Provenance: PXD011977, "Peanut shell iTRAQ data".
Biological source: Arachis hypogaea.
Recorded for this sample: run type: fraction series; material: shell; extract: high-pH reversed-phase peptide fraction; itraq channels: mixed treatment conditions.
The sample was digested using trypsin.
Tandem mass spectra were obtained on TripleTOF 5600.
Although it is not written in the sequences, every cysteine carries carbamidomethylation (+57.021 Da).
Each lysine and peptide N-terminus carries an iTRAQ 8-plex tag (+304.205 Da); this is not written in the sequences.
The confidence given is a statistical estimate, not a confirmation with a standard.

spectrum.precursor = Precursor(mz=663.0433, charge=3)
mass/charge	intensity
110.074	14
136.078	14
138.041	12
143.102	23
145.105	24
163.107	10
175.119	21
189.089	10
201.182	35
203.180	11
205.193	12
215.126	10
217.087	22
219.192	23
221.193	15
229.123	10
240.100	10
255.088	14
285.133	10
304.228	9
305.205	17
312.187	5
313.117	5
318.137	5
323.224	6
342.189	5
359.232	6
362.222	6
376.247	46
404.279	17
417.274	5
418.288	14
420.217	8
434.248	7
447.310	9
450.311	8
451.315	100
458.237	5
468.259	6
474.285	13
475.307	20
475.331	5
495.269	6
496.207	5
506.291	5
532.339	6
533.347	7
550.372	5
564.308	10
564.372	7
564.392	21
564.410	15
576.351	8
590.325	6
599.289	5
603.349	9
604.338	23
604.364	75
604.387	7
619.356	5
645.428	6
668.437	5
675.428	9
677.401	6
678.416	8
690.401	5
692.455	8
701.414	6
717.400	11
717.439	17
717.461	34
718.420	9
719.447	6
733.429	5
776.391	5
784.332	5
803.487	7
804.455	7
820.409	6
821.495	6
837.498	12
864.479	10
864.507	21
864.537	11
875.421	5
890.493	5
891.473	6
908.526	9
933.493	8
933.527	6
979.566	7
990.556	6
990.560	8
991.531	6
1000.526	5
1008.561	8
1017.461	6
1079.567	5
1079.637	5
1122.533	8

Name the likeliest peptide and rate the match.
1. AVELFSGASEQIK (confidence 99%)

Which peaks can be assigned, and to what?
ion	m/z
y1 +K	451.32
y3 +QI	692.46
y4 +E	821.50
y5 +S	908.53
y6 +A	979.57
b1 +A	376.25
b4 +VEL	717.44
b5 +F	864.51
b7 +SG	1008.56
y3-NH3	675.43
y4-H2O	803.49
b6-H2O	933.53
b7-H2O	990.56

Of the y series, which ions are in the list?
y1, y3, y4, y5 and y6.

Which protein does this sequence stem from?
Neutral ceramidase (Ahy_A07g031091, A0A445C2T4), residues 407 to 419; the same sequence is also encoded elsewhere (other genes: 1).